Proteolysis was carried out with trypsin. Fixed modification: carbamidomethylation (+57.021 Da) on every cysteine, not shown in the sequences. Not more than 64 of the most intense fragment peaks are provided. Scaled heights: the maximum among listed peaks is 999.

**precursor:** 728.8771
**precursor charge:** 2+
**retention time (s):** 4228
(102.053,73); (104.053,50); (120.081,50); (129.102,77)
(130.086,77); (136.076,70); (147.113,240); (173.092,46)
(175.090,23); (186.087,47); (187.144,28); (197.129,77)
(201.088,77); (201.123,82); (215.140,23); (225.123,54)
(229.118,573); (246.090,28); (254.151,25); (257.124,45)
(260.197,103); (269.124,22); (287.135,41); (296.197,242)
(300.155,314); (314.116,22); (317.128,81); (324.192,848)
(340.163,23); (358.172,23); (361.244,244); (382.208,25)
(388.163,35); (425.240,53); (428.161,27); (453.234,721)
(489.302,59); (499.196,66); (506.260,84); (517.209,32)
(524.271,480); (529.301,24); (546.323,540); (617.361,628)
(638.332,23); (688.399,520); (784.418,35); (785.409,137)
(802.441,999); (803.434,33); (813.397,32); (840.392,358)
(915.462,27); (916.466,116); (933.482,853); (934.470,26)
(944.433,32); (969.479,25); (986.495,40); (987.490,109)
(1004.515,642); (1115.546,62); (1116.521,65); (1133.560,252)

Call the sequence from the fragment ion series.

With a charge of 2+, the precursor at m/z 728.8771 amounts to 1455.740 Da as a neutral molecule.

In the y series, reading runs from the C-terminus and begins at water plus a proton (19.018):
y1 147.113: +128.095 = K
y2 260.197: +113.084 = L/I
y3 361.244: +101.047 = T
y4 489.302: +128.058 = Q
y5 546.323: +57.021 = G
y6 617.361: +71.038 = A
y7 688.399: +71.038 = A
y8 802.441: +114.042 = N
y9 933.482: +131.041 = M
y10 1004.515: +71.033 = A
y11 1133.560: +129.045 = E
Delta mass, final y ion to intact peptide (MH+): 323.19 = a stretch that the mass alone does not identify

Stepping through the b ions from the N-terminus, beginning from a proton (1.007):
b(n) 225.123: +224.116 = a stretch that the mass alone does not identify
b(n) 324.192: +99.069 = V
b(n) 453.234: +129.042 = E
b(n) 524.271: +71.037 = A
b(n) 840.392: +316.121 = possibly C(+57.02) + R (order not shown)

Result: <gap 224.116>VEAMNAAGQTLK, incomplete where a mass is shown. Each L may be isoleucine.

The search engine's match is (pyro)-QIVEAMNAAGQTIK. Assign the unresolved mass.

The gap of 224.116 is (pyro)-QI, calculated 224.116.
The whole peptide comes to 1455.739 Da, against 1455.740 measured.

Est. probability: 99%
Fragment ions:
m/z 104.053: imm M
m/z 129.102: y1-H2O
m/z 130.086: y1-NH3
m/z 147.113: y1
m/z 173.092: EA-CO internal
m/z 186.087: NA internal
m/z 187.144: TI-CO internal
m/z 197.129: a2
m/z 201.088: EA internal
m/z 201.123: VE-CO internal
m/z 215.140: TI internal
m/z 225.123: b2
m/z 229.118: VE internal
m/z 246.090: MN internal
m/z 257.124: NAA internal
m/z 260.197: y2
m/z 269.124: GQT-H2O internal
m/z 287.135: GQT internal
m/z 296.197: a3
m/z 300.155: VEA internal
m/z 317.128: AMN internal
m/z 324.192: b3
m/z 358.172: AGQT internal
m/z 361.244: y3
m/z 388.163: AMNA internal
m/z 425.240: a4
m/z 453.234: b4
m/z 489.302: y4
m/z 506.260: b5-H2O
m/z 524.271: b5
m/z 529.301: y5-NH3
m/z 546.323: y5
m/z 617.361: y6
m/z 688.399: y7
m/z 785.409: y8-NH3
m/z 802.441: y8
m/z 840.392: b8
m/z 915.462: y9-H2O
m/z 933.482: y9
m/z 987.490: y10-NH3
m/z 1004.515: y10
m/z 1115.546: y11-H2O
m/z 1133.560: y11